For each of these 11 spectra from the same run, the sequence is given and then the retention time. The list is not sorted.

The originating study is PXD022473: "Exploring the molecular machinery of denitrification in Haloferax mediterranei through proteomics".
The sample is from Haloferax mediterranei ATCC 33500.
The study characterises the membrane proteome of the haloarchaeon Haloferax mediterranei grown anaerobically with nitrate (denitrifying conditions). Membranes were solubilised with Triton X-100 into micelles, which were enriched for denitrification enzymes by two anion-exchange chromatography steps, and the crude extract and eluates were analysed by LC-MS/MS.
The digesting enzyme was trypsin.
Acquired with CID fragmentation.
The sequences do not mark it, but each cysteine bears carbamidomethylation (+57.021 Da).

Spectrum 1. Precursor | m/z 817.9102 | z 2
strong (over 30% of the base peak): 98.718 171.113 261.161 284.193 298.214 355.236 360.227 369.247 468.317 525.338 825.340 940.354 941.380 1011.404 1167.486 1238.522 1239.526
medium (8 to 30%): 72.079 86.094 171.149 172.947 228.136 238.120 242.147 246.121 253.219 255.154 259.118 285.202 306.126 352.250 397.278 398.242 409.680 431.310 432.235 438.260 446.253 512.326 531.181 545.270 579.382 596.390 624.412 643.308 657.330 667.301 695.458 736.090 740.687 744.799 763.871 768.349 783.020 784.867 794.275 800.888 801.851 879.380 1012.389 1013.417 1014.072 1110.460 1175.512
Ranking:
1) VALLAGVADGDDEFSR (0.99)
Peak assignments: Imm-V at 72.079; Imm-L/I at 86.094; b2 at 171.113; AGV internal at 228.136; LAG internal at 242.147; b3 at 284.193; ALL internal at 298.214; ALLA internal at 369.247; b4 at 397.278; b5 at 468.317; b6 at 525.338; b7 at 624.412; y13-H2O^2 at 667.301; b8 at 695.458; y7 at 825.340; y8 at 940.354; y9 at 1011.404; y10 at 1110.460; y11 at 1167.486; y12 at 1238.522; y12 iso1 at 1239.526
RT (min): 72.3

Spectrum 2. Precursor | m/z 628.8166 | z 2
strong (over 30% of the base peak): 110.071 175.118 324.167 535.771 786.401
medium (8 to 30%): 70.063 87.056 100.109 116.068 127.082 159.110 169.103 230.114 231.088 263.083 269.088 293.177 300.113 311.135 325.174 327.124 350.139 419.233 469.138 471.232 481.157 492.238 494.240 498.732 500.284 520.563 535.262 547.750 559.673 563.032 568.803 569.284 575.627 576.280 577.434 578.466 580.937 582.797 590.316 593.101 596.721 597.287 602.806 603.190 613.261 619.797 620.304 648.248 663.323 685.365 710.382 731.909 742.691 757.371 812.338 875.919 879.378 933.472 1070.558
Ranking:
1) SVHFTANPLDR (0.90)
Peak assignments: Imm-P at 70.063; Imm-N at 87.056; Imm-H at 110.071; a2 at 159.110; y1 at 175.118; b3 at 324.167; b4 at 471.232; y4 at 500.284; y9^2 at 535.771; precursor-NH3^2 at 620.304; y6 at 685.365; b7 at 757.371; y7 at 786.401; y8 at 933.472; y9 at 1070.558
RT (min): 47.8

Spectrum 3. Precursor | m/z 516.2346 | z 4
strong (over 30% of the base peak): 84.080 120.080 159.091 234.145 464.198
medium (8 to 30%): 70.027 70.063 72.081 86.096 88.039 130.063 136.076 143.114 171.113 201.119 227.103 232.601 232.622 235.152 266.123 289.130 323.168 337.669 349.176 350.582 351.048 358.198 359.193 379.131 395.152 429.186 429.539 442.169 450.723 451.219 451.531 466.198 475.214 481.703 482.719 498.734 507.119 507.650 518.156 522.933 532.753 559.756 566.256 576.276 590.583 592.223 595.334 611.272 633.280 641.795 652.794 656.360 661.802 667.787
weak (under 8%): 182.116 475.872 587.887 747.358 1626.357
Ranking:
1) VAHTHQPEYSDWFDDSK (0.90)
Peak assignments: Imm-P at 70.063; Imm-V at 72.081; Imm-K-NH3 at 84.080; Imm-D at 88.039; Imm-F at 120.080; Imm-Y at 136.076; Imm-W at 159.091; b2 at 171.113; PE internal at 227.103; y4^2 at 232.601; y2 at 234.145; HQ internal at 266.123; b6^2 at 337.669; y3 at 349.176; b8^2 at 450.723; y4 at 464.198; PEYSD internal at 592.223; y5 at 611.272; b11^2 at 633.280
RT (min): 51.2

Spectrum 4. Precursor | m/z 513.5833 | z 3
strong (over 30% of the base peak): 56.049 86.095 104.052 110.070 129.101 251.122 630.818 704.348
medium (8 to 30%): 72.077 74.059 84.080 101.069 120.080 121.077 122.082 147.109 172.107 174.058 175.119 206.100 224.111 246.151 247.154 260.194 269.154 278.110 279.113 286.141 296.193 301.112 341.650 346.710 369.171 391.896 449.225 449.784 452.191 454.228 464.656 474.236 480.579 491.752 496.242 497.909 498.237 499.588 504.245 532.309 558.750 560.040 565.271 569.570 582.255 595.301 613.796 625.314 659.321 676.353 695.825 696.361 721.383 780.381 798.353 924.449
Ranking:
1) MFAQHDLASYDLK (0.99)
Peak assignments: y1^2 at 74.059; Imm-K-NH3 at 84.080; Imm-L/I at 86.095; Imm-Q at 101.069; Imm-M at 104.052; Imm-H at 110.070; Imm-F at 120.080; y1-H2O at 129.101; y1 at 147.109; a2 at 251.122; y2 at 260.194; b2 at 279.113; y8-NH3^2 at 454.228; y10^2 at 595.301; y5 at 625.314; y11^2 at 630.818; y12-NH3^2 at 695.825; y6 at 696.361; y12^2 at 704.348; y8 at 924.449
RT (min): 55.8

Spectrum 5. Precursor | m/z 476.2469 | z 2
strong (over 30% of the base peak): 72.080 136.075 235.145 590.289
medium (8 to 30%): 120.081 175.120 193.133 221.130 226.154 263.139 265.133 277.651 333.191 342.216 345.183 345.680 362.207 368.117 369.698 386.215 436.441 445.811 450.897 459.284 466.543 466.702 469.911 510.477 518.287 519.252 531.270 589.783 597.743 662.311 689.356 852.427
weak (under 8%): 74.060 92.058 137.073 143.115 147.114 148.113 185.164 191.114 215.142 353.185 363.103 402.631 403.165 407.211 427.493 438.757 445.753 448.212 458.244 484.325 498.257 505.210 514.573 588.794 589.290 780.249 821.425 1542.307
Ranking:
1) VYVAADWK (0.90)
Peak assignments: Imm-V at 72.080; Imm-Y at 136.075; y1 at 147.114; a2 at 235.145; b2 at 263.139; y2 at 333.191; y6^2 at 345.183; b3 at 362.207; y3 at 448.212; y4 at 519.252; y5 at 590.289; y6 at 689.356; y7 at 852.427
RT (min): 44.5

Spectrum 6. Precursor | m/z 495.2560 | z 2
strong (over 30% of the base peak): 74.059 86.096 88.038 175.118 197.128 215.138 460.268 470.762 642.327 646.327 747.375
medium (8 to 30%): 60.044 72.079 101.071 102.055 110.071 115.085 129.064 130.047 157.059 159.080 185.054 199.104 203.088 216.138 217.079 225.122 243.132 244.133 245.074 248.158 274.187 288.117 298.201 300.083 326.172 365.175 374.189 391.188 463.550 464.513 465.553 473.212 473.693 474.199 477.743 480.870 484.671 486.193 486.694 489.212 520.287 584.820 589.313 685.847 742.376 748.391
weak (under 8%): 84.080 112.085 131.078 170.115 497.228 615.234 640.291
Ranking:
1) EITGEWVR (0.99)
Peak assignments: Imm-V at 72.079; Imm-T at 74.059; Imm-L/I at 86.096; a1 at 102.055; Imm-R-NH3 at 112.085; y1 at 175.118; a2 at 215.138; b2-H2O at 225.122; b2 at 243.132; y2 at 274.187; TGE internal at 288.117; b3-H2O at 326.172; y6^2 at 374.189; y3 at 460.268; TGEW internal at 474.199; y4 at 589.313; y5 at 646.327; y6 at 747.375
RT (min): 43.1

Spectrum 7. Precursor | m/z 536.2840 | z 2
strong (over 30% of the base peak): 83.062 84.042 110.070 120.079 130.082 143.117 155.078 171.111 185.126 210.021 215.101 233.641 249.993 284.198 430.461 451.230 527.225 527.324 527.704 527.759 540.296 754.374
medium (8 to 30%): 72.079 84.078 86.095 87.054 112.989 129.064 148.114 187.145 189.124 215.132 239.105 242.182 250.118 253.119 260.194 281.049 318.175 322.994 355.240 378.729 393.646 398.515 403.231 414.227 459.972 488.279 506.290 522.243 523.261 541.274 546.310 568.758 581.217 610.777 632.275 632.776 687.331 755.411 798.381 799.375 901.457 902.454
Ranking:
1) AVFDVHEVR (0.98)
Peak assignments: Imm-V at 72.079; Imm-H at 110.070; Imm-F at 120.079; a2 at 143.117; b2 at 171.111; b3 at 318.175; y3 at 403.231; y7^2 at 451.230; y4-NH3 at 523.261; y4 at 540.296; y6 at 754.374; b7 at 798.381; y7 at 901.457
RT (min): 41.3

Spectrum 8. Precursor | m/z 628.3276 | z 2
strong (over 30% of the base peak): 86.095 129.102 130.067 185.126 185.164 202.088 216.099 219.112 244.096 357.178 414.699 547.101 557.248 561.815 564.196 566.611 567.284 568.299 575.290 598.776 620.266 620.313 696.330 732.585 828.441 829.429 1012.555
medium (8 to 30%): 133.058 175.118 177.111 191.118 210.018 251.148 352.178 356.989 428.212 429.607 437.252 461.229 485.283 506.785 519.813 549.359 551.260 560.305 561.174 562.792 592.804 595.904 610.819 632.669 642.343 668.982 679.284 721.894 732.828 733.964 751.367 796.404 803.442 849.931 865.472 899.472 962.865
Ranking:
1) DQLASVHINMK (0.99)
Peak assignments: Imm-L/I at 86.095; y1-H2O at 129.102; a2 at 216.099; b2 at 244.096; b3 at 357.178; b4 at 428.212; SVHI internal at 437.252; y9^2 at 506.785; y10-H2O^2 at 561.815; y5 at 642.343; b7 at 751.367; y7 at 828.441; y8 at 899.472; y9 at 1012.555
RT (min): 47.8

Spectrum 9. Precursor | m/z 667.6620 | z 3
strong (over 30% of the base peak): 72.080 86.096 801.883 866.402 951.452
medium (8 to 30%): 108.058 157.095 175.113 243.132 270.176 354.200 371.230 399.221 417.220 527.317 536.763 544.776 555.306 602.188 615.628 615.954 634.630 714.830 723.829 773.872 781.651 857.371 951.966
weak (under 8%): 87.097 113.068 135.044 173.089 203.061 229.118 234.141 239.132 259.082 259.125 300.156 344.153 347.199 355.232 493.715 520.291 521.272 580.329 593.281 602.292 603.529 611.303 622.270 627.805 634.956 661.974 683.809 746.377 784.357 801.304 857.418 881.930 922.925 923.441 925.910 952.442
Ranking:
1) VGLEGVENDRADELSGGQR (0.99)
Peak assignments: Imm-V at 72.080; Imm-L/I at 86.096; b2 at 157.095; VE internal at 229.118; LE internal at 243.132; b3 at 270.176; GLE internal at 300.156; a4 at 371.230; b4 at 399.221; y4 at 417.220; a6 at 527.317; y10^2 at 544.776; b6 at 555.306; y11-H2O^2 at 593.281; y11^2 at 602.292; y17^3 at 615.628; y18^3 at 634.630; precursor-NH3^3 at 661.974; b13-H2O^2 at 683.809; y13-H2O^2 at 714.830; y13^2 at 723.829; y7 at 746.377; b15-NH3^2 at 784.357; y15^2 at 801.883; y16^2 at 866.402; y17^2 at 922.925; y18^2 at 951.452
RT (min): 45.3

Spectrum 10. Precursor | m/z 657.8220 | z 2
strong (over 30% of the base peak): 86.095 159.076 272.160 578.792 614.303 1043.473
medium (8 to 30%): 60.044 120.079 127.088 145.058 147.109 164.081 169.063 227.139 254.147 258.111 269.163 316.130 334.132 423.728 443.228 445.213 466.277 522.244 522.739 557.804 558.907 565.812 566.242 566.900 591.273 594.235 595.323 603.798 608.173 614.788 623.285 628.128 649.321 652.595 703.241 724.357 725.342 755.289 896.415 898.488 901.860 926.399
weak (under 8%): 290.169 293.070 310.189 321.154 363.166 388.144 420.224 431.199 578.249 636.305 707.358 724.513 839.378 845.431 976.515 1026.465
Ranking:
1) SALFGDEEYRK (0.99)
Peak assignments: a1 at 60.044; Imm-L/I at 86.095; Imm-F at 120.079; b2 at 159.076; b3-H2O at 254.147; b3 at 272.160; y3 at 466.277; y8^2 at 522.244; y9^2 at 578.792; b6 at 591.273; y4 at 595.323; y10^2 at 614.303; y5 at 724.357; y6 at 839.378; y7 at 896.415; y8-NH3 at 1026.465; y8 at 1043.473
RT (min): 38.4

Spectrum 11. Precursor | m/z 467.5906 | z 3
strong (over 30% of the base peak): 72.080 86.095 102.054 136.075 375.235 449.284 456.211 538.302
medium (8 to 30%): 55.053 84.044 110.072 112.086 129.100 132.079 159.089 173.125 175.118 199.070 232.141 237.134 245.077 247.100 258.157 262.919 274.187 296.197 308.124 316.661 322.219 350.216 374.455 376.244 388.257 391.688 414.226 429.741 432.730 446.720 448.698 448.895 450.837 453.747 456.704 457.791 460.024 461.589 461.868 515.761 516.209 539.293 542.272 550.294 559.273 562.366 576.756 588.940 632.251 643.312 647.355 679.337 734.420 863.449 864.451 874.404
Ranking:
1) VHLVLGDEYTVR (0.99)
Peak assignments: Imm-V at 72.080; Imm-E-H2O at 84.044; Imm-L/I at 86.095; Imm-E at 102.054; Imm-H at 110.072; Imm-R-NH3 at 112.086; Imm-Y at 136.075; y1 at 175.118; b2 at 237.134; DE internal at 245.077; y2 at 274.187; a3 at 322.219; b3 at 350.216; y3 at 375.235; y6^2 at 391.688; b4 at 449.284; precursor-H2O^3 at 461.589; y4 at 538.302; b5 at 562.366; b7 at 734.420; b8 at 863.449
RT (min): 57.0